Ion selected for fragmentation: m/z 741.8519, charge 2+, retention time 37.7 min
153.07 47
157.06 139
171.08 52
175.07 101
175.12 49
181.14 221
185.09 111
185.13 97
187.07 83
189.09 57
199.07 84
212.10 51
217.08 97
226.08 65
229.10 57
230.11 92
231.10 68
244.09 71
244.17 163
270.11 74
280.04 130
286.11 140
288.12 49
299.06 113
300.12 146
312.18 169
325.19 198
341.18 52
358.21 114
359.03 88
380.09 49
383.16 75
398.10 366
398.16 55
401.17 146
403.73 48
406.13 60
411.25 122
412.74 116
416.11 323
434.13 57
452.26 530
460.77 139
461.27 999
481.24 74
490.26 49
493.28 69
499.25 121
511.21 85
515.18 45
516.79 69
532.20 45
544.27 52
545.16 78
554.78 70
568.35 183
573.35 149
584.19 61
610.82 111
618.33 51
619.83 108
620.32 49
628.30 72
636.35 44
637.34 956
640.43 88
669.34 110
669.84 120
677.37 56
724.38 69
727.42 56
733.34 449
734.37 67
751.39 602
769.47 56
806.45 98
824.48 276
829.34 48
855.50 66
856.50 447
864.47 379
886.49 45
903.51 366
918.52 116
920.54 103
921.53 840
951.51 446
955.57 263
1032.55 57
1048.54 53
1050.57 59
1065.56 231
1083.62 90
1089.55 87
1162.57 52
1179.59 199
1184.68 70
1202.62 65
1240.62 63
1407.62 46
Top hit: SSENNSLNPEVMR[Label:13C(6)] (99%)
Mods: a heavy SILAC label on R13
Molecular formula: C52[13C]6H97N19O24S
Calculated mass: 1481.6876 Da
Share of listed intensity explained: 31%
Bonds covered: 10 of 12
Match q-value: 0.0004
Protein: Chromodomain Y-like protein (CDYL, Q9Y232)
Residues: 361-373
Species: Homo sapiens
Observed mass: 1481.689 Da
Order not fixed by the main ion series: P9-E10
Fragment assignments:
b2-H2O: 157.06
b2: 175.07
y1: 181.14
b3-H2O: 286.11
y2: 312.18
internal LNP: 325.19
y3: 411.25
b5-NH3: 515.18
b5: 532.20
y5-NH3: 620.32
y5: 637.34
p-NH3^2: 733.34
y6: 751.39
b8-NH3: 829.34
y7: 864.47
y8: 951.51
y9: 1065.56
y10-NH3: 1162.57
y10: 1179.59

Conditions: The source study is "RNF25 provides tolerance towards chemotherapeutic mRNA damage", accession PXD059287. The sample was prepared from Homo sapiens. The digest was prepared with trypsin. Instrument = Q Exactive Plus; fragmentation = HCD.